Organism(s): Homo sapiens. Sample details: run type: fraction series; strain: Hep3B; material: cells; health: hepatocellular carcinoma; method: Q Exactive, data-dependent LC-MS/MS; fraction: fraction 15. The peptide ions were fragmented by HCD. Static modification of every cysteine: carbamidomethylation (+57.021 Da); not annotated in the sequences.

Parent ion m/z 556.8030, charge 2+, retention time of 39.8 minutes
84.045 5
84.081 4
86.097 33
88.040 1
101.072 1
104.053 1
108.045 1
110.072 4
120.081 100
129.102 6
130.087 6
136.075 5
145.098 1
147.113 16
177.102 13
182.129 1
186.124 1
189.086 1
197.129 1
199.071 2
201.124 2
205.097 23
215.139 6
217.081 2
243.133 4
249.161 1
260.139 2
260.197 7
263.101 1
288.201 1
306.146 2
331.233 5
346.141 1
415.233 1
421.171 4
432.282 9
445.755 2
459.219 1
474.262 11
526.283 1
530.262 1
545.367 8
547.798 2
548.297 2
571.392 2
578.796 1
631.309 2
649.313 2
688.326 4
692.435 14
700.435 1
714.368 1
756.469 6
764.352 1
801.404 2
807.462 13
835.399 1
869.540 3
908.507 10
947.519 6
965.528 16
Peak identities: y1 +K 147.113, y2 +I 260.197, y3 +A 331.233, y4 +T 432.282, y5 +L 545.367, y6 +F 692.435, y7 +D 807.462, y8 +T 908.507, y9 +G 965.528, b2 +FG 205.097, b3 +T 306.146, b4 +D 421.171, y1-H2O 129.102, y1-NH3 130.087, y8-H2O++ 445.755, y9-H2O 947.519, y9-H2O++ 474.262, b8-H2O 835.399, a2 177.102, prec-H2O++ 547.798, int(TD-CO) 189.086, int(LT-H2O) 197.129, int(TD-H2O) 199.071, int(LT) 215.139, int(TD) 217.081, int(DF) 263.101, imm(K-NH3) 84.081, imm(L/I) 86.097, imm(D) 88.040, imm(F) 120.081, prec-H2O++ 13C 548.297
Peptide call: FGTDFLTAIK - near certain, 99%
PTMs: none
Molecular formula: C53H81N11O15
Matched intensity: 84%
Cleavages seen: 9 of 9
Protein match: Tubulin-specific chaperone E (TBCE, Q15813)
Species: Homo sapiens